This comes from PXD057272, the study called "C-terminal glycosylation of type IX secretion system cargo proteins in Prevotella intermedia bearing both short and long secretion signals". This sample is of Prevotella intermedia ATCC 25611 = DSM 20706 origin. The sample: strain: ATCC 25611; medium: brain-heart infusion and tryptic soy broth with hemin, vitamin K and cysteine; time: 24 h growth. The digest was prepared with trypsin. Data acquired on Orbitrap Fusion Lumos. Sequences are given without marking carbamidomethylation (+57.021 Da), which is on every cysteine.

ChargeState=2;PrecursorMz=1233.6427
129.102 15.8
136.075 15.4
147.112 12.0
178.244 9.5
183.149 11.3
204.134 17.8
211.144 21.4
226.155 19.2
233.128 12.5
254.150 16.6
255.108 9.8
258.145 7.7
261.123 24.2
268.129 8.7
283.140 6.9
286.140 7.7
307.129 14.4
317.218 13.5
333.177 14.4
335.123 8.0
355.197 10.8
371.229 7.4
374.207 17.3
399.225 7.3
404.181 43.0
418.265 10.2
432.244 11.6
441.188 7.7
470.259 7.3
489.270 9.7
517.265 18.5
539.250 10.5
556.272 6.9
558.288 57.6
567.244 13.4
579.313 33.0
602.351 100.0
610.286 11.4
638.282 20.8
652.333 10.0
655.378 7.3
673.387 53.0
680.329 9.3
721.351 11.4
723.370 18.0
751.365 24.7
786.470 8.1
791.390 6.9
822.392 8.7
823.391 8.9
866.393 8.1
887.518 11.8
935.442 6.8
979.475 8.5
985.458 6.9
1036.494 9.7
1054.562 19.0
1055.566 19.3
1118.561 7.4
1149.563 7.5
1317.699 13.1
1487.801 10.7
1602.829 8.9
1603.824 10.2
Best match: LPYE[Methyl]YALDGISNTQTIAPSTLGK (confidence 0.90)
Modified residues: methylation on E4
Formula: C111H176N26O37
Precursor error: +0.8 ppm
Bond coverage: 17 of 22
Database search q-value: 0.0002
Observed mass: 2465.271 Da
Peak identities:
- 602.351: y6
- 673.387: y7
- 404.181: PYE[Methyl] internal
- 751.365: b6
- 261.123: PY internal
- 211.144: b2
- 638.282: PYE[Methyl]YA internal
- 517.265: b4
- 723.370: a6
- 204.134: y2
- 374.207: b3
- 129.102: y1-H2O
- 136.075: imm. Y
- 307.129: YE[Methyl] internal
- 317.218: y3
- 567.244: PYE[Methyl]Y internal
- 1317.699: y13
- 233.128: PY-CO internal
- 147.112: y1
- 887.518: y9
- 183.149: a2
- 1487.801: y15
- 1603.824: y16 13C
- 418.265: y4
- 652.333: a5
- 489.270: a4
- 1036.494: b9
- 680.329: b5
- 1602.829: y16
- 979.475: b8
- 786.470: y8
- 286.140: LDG internal
- 258.145: GIS internal
- 655.378: y7-H2O
- 399.225: LDGI internal